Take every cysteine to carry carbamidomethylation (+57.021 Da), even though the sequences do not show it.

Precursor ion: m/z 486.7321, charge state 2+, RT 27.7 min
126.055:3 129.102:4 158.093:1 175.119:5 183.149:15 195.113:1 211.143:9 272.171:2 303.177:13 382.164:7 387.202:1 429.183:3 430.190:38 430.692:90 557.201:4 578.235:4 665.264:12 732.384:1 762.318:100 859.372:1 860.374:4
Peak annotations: 158.093 y_1-NH3, 175.119 y_1, 183.149 a_2, 195.113 internal-PP, 211.143 b_2, 303.177 y_3, 430.190 y_8^2+, 557.201 internal-PPSCD, 578.235 y_5, 665.264 y_6, 762.318 y_7, 859.372 y_8
Likeliest peptide: IPPSCDAGR [0.99]
PTMs: only the fixed ones
Calculated monoisotopic mass: 971.4495 Da
Error: +0.2 ppm
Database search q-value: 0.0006
From protein: AT13777p (Dmel\CG12861, Q8T465)
Residues: 182-190
Taxon: Drosophila melanogaster
Residues whose order the peaks leave open: C5-D6, A7-G8

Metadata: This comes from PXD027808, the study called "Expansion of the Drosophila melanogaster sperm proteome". The sample was taken from Drosophila melanogaster. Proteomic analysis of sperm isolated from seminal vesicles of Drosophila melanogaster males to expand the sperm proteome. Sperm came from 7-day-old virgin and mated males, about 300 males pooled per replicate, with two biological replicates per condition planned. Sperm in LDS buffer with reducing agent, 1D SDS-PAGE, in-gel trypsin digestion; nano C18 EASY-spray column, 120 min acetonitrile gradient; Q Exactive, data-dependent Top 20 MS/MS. Cleavage enzyme: trypsin. Instrument of acquisition: Q Exactive.